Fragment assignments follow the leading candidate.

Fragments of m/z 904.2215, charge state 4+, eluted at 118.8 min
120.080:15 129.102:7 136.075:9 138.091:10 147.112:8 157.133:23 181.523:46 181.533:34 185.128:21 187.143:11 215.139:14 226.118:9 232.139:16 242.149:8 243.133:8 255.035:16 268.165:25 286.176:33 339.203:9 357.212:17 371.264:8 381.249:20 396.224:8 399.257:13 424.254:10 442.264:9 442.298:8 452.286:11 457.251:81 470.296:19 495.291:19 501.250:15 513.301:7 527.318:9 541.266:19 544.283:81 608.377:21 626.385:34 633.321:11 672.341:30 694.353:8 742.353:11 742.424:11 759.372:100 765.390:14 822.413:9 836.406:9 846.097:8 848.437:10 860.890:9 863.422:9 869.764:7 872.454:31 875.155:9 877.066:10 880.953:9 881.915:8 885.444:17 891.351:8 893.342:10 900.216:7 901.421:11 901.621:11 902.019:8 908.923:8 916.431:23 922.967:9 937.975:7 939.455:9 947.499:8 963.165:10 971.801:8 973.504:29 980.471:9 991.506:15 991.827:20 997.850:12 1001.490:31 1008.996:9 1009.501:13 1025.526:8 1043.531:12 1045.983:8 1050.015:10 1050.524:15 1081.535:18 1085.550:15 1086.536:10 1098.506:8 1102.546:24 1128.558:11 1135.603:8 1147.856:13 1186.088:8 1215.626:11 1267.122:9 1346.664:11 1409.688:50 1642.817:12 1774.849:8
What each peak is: y2 +GR (232.139), y4 +PQ (457.251), y5 +S (544.283), y6 +Q (672.341), y7 +S (759.372), y8 +L (872.454), y9 +T (973.504), y10 +E (1102.546), y11 +L (1215.626), y12 +M (1346.664), b2 +AI (185.128), b3 +T (286.176), b4 +I (399.257), b5 +A (470.296), b6 +G (527.318), b7 +V (626.385), y7-NH3 (742.353), b3-H2O (268.165), b4-H2O (381.249), b5-H2O (452.286), b7-H2O (608.377), a2 (157.133), a4 (371.264), a5 (442.298), int IT-CO (187.143), int IT (215.139), int PQ (226.118), int QI (242.149), int LE (243.133)
Interpretation: AITIAGVPQSVTEC[Carbamidomethyl]VKQIC[Carbamidomethyl]LVMLETLSQSPQGR
Assignment confidence: confident, 99%
Could also be: none
Elemental formula: C154H265N43O50S3
Monoisotopic mass: 3612.8678 Da
Precursor mass error: -3.0 ppm
Bond coverage: 16 of 32
Species: Homo sapiens
Neutral mass: 3612.857 Da
Stretches of unproven order: A1-I2, P8-V21, P30-Q31, G32-R33

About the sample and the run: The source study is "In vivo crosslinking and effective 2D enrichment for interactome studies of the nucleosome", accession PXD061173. The sample derives from Homo sapiens. K562 cells crosslinked with 2 mM DSBSO, FASP LysC/trypsin digestion, DBCO magnetic bead affinity enrichment, SEC fractionation; Aurora 25 cm C18 nanoLC, Orbitrap Eclipse with FAIMS, positive-mode DDA Top10 with stepped HCD. Sample details: strain: K562; material: whole cells; treatment: in vivo crosslinking with DSBSO; dose: 2 mM DSBSO; extract: DBCO bead affinity enrichment of crosslinked peptides, size exclusion fractionation; fraction: SEC fraction 9. Digestion was done with trypsin. Instrument: Orbitrap Eclipse (fragmentation by HCD).